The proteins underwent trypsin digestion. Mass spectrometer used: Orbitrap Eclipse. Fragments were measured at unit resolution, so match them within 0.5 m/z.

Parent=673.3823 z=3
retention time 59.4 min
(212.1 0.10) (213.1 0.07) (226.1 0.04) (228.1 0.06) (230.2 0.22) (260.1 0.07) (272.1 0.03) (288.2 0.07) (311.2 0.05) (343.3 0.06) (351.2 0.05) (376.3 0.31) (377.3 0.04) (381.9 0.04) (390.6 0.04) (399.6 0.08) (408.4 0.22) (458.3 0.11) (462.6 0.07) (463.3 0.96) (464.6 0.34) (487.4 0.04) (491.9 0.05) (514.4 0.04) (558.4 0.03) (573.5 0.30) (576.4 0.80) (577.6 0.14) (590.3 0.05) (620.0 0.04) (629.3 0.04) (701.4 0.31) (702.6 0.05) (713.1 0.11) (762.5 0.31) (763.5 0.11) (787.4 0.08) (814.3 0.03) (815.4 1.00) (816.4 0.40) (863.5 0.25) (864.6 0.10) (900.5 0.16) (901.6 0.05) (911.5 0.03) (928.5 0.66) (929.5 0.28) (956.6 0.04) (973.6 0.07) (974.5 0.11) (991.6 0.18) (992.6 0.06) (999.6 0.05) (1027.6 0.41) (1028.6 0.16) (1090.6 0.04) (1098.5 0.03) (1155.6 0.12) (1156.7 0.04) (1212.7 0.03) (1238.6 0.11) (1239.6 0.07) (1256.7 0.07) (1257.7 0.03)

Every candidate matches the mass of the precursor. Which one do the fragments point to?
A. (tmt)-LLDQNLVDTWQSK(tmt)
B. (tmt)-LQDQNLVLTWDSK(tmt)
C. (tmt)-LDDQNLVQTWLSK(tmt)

Choice C ((tmt)-LDDQNLVQTWLSK(tmt)).

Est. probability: 0.99
Fragment ions: {"b1": 343.3, "y1": 376.3, "y1 13C": 377.3, "y4^2": 381.9, "b5^2": 408.4, "b2": 458.3, "y2": 463.3, "b6^2": 464.6, "y6-H2O^2": 487.4, "b7^2": 514.4, "y3-H2O": 558.4, "b3": 573.5, "y3": 576.4, "y3 13C": 577.6, "b9-H2O^2": 620.0, "b4": 701.4, "b4 13C": 702.6, "b10-H2O^2": 713.1, "y4": 762.5, "y4 13C": 763.5, "a5": 787.4, "b5": 815.4, "b5 13C": 816.4, "y5": 863.5, "y5 13C": 864.6, "a6": 900.5, "b6-NH3": 911.5, "b6": 928.5, "b6 13C": 929.5, "y6-H2O": 973.6, "y6-NH3": 974.5, "y6": 991.6, "y6 13C": 992.6, "b7": 1027.6, "b7 13C": 1028.6, "y7": 1090.6, "b8": 1155.6, "b8 13C": 1156.7, "b9-H2O": 1238.6, "b9-H2O 13C": 1239.6, "b9": 1256.7, "b9 13C": 1257.7}